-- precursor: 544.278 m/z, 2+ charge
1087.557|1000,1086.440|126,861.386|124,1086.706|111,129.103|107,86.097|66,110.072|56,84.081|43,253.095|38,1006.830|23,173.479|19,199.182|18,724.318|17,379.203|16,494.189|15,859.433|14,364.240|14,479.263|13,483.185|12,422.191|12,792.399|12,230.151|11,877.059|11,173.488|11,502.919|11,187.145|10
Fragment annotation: 379.203 y3; 724.318 y6; 861.386 y7; 364.240 b3; 479.263 b4; 422.191 y7-H2O²⁺; 792.399 b7-H2O; 199.182 a2; 1087.557 p; 84.081 K-NH3 immonium; 86.097 L/I immonium; 110.072 H immonium
Matches:
  IIHDTETKM - firm, 99%
Calculated mass: 1086.5379 Da | Backbone bonds with an ion: 4 of 8 | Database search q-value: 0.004 | Source protein: Stress-70 protein, mitochondrial (HSPA9, P38646) | Protein positions: 588-596 | Species: Homo sapiens | Order not fixed by the main ion series: T5-E6, T7-M9

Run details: The sample was taken from Homo sapiens. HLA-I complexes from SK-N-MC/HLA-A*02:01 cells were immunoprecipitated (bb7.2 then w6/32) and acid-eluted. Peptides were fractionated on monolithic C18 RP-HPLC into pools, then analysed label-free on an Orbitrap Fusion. Conditions of this sample: run type: fraction series; strain: SK-N-MC expressing HLA-A*02:01; material: cells; health: Ewing sarcoma; treatment: untreated; extract: HLA class I peptides (bb7.2 immunoprecipitation); fraction: 1. Digestion: none; peptides measured without protease treatment. Instrument used: Orbitrap Fusion.